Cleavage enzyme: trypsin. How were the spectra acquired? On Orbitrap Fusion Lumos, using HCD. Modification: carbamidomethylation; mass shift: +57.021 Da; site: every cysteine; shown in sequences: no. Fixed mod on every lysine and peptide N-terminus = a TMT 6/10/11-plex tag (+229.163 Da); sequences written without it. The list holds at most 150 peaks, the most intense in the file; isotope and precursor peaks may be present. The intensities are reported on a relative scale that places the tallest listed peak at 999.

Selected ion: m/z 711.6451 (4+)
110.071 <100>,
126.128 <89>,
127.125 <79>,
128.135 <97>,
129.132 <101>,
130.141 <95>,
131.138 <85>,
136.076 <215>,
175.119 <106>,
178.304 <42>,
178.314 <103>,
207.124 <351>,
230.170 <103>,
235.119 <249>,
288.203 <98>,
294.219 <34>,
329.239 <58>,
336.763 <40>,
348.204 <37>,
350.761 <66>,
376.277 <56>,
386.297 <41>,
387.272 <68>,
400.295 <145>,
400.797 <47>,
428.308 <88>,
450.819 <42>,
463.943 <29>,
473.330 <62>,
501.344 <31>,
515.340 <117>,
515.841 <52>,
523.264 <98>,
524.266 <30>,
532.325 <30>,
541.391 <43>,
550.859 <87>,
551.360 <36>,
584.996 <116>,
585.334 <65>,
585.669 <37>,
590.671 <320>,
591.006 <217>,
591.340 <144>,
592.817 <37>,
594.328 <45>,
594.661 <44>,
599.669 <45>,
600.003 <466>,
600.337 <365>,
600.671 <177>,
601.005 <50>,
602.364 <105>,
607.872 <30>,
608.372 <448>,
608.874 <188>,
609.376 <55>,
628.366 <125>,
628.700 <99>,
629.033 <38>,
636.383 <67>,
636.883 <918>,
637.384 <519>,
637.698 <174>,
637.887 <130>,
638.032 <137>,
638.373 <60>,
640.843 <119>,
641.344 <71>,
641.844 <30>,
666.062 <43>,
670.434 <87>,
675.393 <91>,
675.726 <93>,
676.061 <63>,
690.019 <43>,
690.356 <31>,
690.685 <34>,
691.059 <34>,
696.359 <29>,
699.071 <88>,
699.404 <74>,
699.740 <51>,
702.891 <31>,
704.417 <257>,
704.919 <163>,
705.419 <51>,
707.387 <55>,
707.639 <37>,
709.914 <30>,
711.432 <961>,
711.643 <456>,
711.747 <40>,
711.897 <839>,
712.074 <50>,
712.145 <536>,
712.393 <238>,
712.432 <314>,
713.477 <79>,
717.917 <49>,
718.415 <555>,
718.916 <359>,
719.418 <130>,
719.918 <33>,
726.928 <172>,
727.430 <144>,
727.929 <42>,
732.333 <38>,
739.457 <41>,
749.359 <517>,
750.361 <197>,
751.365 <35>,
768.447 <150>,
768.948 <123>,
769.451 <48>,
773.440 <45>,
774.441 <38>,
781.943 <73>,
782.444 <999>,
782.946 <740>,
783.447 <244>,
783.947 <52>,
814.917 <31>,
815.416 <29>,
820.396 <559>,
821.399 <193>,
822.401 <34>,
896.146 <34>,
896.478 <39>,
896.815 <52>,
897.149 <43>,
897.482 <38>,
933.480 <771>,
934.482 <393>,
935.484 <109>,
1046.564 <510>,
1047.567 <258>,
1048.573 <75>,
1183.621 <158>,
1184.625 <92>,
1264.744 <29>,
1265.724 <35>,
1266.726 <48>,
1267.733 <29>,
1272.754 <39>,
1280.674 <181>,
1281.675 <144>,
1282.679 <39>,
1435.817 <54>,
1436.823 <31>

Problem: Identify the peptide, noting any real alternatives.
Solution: KLVTEADGYQPHLIAPEQGYR
Confidence: 99%
Alternative assignments: none

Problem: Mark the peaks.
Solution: 782.444 (b10 2+), 636.883 (b8 2+), 711.897 (precursor 4+ isotope), 933.480 (y8), 782.946 (b10 2+ isotope), 820.396 (y7), 718.415 (b9 2+), 712.145 (precursor 4+ 2nd isotope), 637.384 (b8 2+ isotope), 749.359 (y6), 1046.564 (y9), 600.003 (b12 3+), 711.643 (precursor 4+), 608.372 (b7 2+), 934.482 (y8 isotope), 600.337 (b12 3+ isotope), 718.916 (b9 2+ isotope), 207.124 (internal-PH-CO), 1047.567 (y9 isotope), 235.119 (internal-PH), 783.447 (b10 2+ 2nd isotope), 712.393 (precursor 4+ 3rd isotope), 136.076 (Imm-Y), 750.361 (y6 isotope), 821.399 (y7 isotope), 608.874 (b7 2+ isotope), 1280.674 (y11), 600.671 (b12 3+ 2nd isotope), 637.698 (b13 3+), 1183.621 (y10), 400.295 (b3 2+), 1281.675 (y11 isotope), 638.032 (b13 3+ isotope), 637.887 (b8 2+ 2nd isotope), 719.418 (b9 2+ 2nd isotope), 628.366 (b8-NH3 2+), 640.843 (y11 2+), 515.340 (b5 2+), 935.484 (y8 2nd isotope), 175.119 (y1), 230.170 (whole tag), 129.132 (reporter ion), 110.071 (Imm-H), 523.264 (y4), 128.135 (reporter ion), 130.141 (reporter ion), 675.726 (b14 3+ isotope), 1184.625 (y10 isotope), 675.393 (b14 3+), 126.128 (reporter ion), 699.071 (b15 3+), 550.859 (b6 2+), 131.138 (reporter ion), 127.125 (reporter ion), 1048.573 (y9 2nd isotope), 699.404 (b15 3+ isotope), 641.344 (y11 2+ isotope), 350.761 (b2 2+), 676.061 (b14 3+ 2nd isotope), 707.387 (precursor-NH3 4+), 609.376 (b7 2+ 2nd isotope), 1435.817 (b9), 783.947 (b10 2+ 3rd isotope), 515.841 (b5 2+ isotope), 699.740 (b15 3+ 2nd isotope), 601.005 (b12 3+ 3rd isotope), 400.797 (b3 2+ isotope), 773.440 (b10-H2O 2+), 450.819 (b4 2+), 1272.754 (b8), 1282.679 (y11 2nd isotope), 732.333 (y6-NH3), 707.639 (precursor-NH3 4+ isotope), 348.204 (internal-PHL), 551.360 (b6 2+ isotope), 751.365 (y6 2nd isotope), 294.219 (b1 2+), 822.401 (y7 2nd isotope), 719.918 (b9 2+ 3rd isotope), 1436.823 (b9 isotope), 814.917 (y14 2+), 532.325 (internal-PHLIA), 524.266 (y4 isotope), 641.844 (y11 2+ 2nd isotope), 815.416 (y14 2+ isotope), 696.359 (y12-NH3 2+)

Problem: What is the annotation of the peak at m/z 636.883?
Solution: m/z 636.883 is labelled b8 2+, which refers to the first 8 residues (KLVTEADG), charge 2+.

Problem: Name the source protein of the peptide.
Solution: Phragmoplastin DRP1A (DRP1A, P42697), residues 388 to 408; it is shared, with other genes numbering 1.